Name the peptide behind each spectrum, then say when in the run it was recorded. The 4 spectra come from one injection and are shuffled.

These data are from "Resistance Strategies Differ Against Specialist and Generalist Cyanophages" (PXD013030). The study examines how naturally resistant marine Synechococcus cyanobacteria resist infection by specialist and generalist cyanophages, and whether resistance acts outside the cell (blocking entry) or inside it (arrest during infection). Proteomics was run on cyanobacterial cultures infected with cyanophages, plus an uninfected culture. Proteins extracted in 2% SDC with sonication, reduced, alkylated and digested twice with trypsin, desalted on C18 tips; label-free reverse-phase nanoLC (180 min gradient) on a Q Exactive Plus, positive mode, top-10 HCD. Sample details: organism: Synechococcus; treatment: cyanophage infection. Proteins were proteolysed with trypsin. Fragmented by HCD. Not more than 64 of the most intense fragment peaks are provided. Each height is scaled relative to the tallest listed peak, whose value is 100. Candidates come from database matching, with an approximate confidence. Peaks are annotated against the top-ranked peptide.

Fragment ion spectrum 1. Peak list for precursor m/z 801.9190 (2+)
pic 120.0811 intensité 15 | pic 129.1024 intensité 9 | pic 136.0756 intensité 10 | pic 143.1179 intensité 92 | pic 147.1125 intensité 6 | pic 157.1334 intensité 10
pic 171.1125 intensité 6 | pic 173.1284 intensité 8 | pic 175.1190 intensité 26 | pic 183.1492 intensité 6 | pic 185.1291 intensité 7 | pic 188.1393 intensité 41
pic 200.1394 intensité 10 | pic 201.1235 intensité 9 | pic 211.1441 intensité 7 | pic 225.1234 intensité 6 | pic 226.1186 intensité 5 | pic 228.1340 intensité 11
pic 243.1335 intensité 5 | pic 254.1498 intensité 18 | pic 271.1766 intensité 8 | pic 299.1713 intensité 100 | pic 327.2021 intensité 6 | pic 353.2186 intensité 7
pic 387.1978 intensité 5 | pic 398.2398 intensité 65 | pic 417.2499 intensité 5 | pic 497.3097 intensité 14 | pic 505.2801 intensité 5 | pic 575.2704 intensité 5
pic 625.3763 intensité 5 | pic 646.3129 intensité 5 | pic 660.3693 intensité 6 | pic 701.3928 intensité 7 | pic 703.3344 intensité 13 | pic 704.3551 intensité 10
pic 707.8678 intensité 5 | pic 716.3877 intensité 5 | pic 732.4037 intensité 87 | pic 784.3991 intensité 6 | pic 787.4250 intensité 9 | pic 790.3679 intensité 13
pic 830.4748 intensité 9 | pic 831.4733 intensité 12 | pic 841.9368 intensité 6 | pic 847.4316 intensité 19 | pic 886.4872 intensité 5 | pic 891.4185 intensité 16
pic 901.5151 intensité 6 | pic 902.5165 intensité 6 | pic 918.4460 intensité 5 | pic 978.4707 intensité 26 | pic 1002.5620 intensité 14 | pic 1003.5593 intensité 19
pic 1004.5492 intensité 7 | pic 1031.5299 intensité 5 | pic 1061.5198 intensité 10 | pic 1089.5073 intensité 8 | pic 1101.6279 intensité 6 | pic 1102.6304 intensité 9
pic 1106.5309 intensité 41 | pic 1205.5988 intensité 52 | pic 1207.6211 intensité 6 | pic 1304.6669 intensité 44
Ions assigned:
| m/z | ion |
|---|---|
| 175.1190 | y1 +R |
| 417.2499 | y3 +LE |
| 732.4037 | y6 +PAF |
| 847.4316 | y7 +D |
| 978.4707 | y8 +M |
| 1106.5309 | y9 +Q |
| 1205.5988 | y10 +V |
| 1304.6669 | y11 +V |
| 171.1125 | b1 +[Carbamidomethyl]-L |
| 299.1713 | b2 +Q |
| 398.2398 | b3 +V |
| 497.3097 | b4 +V |
| 1089.5073 | y9-NH3 |
| 707.8678 | y12-H2O++ |
| 143.1179 | a1 |
| 271.1766 | a2 |
| 200.1394 | int. QV-CO |
| 225.1234 | int. LE-H2O |
| 228.1340 | int. QV |
| 243.1335 | int. LE |
| 327.2021 | int. QVV |
| 120.0811 | immonium F |
Sequences that fit:
- [Carbamidomethyl]-LQVVQMDPAFLER, probability 90%
RT: 179.4 min

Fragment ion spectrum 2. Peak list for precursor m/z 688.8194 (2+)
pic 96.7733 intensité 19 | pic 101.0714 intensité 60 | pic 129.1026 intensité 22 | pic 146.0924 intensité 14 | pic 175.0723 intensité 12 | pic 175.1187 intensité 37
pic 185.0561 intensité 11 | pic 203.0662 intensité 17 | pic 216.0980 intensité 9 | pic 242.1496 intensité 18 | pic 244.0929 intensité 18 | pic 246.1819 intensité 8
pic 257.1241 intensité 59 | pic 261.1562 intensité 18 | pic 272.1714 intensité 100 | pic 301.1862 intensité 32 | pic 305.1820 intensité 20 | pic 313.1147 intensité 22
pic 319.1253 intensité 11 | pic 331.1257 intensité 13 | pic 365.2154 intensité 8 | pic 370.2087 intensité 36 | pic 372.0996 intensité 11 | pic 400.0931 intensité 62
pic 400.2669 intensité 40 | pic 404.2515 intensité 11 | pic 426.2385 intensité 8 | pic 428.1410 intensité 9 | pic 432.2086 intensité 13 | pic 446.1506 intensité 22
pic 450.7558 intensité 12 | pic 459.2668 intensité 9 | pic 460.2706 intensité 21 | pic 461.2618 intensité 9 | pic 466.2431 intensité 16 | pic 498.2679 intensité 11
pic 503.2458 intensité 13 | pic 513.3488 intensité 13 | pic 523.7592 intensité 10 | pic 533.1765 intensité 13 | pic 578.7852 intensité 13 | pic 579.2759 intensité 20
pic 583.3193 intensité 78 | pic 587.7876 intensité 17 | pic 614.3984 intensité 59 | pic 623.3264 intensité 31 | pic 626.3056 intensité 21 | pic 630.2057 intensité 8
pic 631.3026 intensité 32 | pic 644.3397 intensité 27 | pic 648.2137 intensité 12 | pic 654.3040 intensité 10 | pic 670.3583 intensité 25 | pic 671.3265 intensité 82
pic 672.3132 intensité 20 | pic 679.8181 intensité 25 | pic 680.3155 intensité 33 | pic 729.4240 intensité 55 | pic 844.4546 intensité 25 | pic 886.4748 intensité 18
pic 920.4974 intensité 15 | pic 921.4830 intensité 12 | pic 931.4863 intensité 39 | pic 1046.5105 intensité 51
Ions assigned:
| m/z | ion |
|---|---|
| 175.1187 | y1 +R |
| 272.1714 | y2 +P |
| 400.2669 | y3 +K |
| 513.3488 | y4 +I |
| 614.3984 | y5 +T |
| 729.4240 | y6 +N[Deamidated] |
| 365.2154 | y6++ |
| 844.4546 | y7 +D |
| 931.4863 | y8 +S |
| 466.2431 | y8++ |
| 1046.5105 | y9 +D |
| 523.7592 | y9++ |
| 587.7876 | y10++ +Q |
| 631.3026 | y11++ +S |
| 203.0662 | b2 +DS |
| 331.1257 | b3 +Q |
| 446.1506 | b4 +D |
| 648.2137 | b6 +SD |
| 578.7852 | y10-H2O++ |
| 579.2759 | y10-NH3++ |
| 185.0561 | b2-H2O |
| 313.1147 | b3-H2O |
| 428.1410 | b4-H2O |
| 630.2057 | b6-H2O |
| 175.0723 | a2 |
| 679.8181 | precursor-H2O++ |
| 216.0980 | int. SQ |
| 244.0929 | int. QD |
| 101.0714 | immonium Q |
| 680.3155 | precursor-H2O++ 13C |
Sequences that fit:
- DSQDSDN[Deamidated]TIKPR, probability 99%
RT: 45.6 min

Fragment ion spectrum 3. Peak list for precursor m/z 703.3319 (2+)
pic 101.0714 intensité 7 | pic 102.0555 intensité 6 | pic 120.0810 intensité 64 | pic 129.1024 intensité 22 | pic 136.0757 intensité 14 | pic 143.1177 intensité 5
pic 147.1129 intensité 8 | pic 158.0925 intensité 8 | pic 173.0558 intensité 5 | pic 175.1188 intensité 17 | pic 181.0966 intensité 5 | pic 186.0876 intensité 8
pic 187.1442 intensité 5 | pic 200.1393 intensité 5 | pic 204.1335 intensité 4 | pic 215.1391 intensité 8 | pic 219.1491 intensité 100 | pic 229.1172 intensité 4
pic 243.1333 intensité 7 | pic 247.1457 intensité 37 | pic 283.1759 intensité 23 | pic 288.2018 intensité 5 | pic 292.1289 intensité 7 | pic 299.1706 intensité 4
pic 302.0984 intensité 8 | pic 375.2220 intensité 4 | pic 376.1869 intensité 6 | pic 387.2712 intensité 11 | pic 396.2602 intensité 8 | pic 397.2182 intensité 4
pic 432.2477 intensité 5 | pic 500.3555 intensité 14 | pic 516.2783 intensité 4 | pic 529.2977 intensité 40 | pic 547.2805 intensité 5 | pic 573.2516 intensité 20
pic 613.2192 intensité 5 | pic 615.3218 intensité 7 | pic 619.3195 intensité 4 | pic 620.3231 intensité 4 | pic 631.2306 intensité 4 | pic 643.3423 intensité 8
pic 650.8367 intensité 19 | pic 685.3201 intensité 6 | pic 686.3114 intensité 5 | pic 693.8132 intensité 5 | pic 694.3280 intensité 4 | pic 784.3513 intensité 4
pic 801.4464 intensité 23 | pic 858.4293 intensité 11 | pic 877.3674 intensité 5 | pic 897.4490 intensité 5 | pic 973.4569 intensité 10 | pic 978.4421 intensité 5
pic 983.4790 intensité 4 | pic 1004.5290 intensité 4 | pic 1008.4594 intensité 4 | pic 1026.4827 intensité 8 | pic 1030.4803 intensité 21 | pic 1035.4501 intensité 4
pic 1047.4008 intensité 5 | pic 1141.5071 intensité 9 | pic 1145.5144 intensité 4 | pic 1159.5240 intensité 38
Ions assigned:
| m/z | ion |
|---|---|
| 375.2220 | y3 +KID |
| 432.2477 | y4 +G |
| 529.2977 | y5 +P |
| 643.3423 | y6 +N |
| 858.4293 | y8 +SQ |
| 973.4569 | y9 +N[Deamidated] |
| 1030.4803 | y10 +G |
| 247.1457 | b2 +FV |
| 376.1869 | b3 +E |
| 877.3674 | b8 |
| 1159.5240 | b11 +PGK |
| 229.1172 | y2-H2O |
| 219.1491 | a2 |
| 694.3280 | precursor-H2O++ |
| 173.0558 | int. GN[Deamidated] |
| 283.1759 | int. PGK |
| 302.0984 | int. EGN[Deamidated] |
| 396.2602 | int. PGKI |
| 397.2182 | int. NPGK |
| 101.0714 | immonium Q |
| 102.0555 | immonium E |
| 120.0810 | immonium F |
Sequences that fit:
- FVEGN[Deamidated]SQNPGKID, probability 98%
RT: 85.8 min

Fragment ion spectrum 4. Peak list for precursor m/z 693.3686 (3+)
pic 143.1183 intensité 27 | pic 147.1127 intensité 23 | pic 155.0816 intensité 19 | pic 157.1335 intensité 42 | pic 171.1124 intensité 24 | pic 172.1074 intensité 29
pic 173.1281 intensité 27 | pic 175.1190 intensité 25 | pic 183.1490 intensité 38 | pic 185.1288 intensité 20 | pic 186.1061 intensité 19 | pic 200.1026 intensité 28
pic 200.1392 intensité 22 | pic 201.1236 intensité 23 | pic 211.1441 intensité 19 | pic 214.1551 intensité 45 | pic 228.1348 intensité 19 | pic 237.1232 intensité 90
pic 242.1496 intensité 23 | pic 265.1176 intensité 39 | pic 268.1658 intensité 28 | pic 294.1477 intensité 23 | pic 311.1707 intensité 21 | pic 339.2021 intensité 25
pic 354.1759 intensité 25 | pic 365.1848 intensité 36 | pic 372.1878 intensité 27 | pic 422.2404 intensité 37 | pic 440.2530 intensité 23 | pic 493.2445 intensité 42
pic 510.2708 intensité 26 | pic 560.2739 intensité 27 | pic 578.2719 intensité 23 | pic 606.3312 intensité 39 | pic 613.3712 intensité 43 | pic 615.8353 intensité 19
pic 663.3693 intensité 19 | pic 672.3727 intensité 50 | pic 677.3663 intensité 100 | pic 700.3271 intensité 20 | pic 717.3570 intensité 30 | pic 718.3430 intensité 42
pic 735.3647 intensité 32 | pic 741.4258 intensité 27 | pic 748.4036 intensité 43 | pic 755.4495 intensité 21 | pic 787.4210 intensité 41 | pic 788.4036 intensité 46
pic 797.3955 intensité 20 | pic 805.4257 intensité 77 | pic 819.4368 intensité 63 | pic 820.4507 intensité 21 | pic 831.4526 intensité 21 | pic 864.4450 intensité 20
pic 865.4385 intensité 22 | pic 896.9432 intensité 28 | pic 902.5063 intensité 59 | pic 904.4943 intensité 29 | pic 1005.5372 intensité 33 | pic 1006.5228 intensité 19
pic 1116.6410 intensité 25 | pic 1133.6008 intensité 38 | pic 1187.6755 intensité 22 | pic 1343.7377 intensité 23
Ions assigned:
| m/z | ion |
|---|---|
| 147.1127 | y1 +K |
| 294.1477 | y2 +M[Oxidation] |
| 365.1848 | y3 +A |
| 493.2445 | y4 +Q |
| 606.3312 | y5 +I |
| 677.3663 | y6 +A |
| 805.4257 | y7 +Q |
| 904.4943 | y8 +V |
| 1005.5372 | y9 +T |
| 1133.6008 | y11 +GA |
| 1343.7377 | y13 +PI |
| 672.3727 | y13++ |
| 265.1176 | b2 +TY |
| 735.3647 | b7 |
| 613.3712 | y6-CH4SO |
| 741.4258 | y7-CH4SO |
| 788.4036 | y7-NH3 |
| 663.3693 | y13-H2O++ |
| 717.3570 | b7-H2O |
| 718.3430 | b7-NH3 |
| 237.1232 | a2 |
| 242.1496 | int. IGA |
| 268.1658 | int. PIG |
| 339.2021 | int. PIGA |
| 372.1878 | int. NSLG |
| 440.2530 | int. PIGAT |
Sequences that fit:
- TYNSLGVPIGATVQAIQAM[Oxidation]K, probability 99%
RT: 179.5 min